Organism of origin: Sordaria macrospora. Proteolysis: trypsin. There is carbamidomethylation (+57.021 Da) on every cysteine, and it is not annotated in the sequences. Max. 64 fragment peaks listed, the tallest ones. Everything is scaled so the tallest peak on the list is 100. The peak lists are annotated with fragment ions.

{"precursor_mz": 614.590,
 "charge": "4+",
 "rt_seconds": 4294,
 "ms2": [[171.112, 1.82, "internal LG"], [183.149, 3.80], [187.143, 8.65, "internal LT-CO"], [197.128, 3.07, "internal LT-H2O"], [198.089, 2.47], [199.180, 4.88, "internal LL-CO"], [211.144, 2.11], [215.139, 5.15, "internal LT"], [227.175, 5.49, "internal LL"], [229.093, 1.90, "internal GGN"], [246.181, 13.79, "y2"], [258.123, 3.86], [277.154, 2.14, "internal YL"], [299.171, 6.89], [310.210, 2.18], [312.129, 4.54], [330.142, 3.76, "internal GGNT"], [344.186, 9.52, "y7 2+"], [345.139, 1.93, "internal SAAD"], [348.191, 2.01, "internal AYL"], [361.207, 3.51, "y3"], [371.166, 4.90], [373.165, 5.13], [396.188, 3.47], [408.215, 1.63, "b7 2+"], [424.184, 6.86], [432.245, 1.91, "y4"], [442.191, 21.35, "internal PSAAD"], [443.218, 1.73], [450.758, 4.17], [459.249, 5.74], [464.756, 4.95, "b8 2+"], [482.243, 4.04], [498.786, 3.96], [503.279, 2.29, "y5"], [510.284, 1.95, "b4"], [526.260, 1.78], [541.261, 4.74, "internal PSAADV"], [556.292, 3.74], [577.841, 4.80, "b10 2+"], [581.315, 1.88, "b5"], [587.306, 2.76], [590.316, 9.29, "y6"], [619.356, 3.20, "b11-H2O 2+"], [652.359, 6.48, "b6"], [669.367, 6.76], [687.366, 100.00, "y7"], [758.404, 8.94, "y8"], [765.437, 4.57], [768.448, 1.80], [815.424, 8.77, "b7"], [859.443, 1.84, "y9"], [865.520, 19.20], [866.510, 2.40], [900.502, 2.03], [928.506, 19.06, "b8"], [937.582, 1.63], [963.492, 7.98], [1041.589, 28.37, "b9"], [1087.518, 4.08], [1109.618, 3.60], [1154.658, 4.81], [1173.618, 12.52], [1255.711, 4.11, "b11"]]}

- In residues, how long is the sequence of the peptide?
  It has 24 residues.

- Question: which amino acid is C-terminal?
  The residue is lysine (K).

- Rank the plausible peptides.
  MKHLAAYLLLTLGGNTAPSAADVK
P(correct): 99%
Lower-ranked matches: none found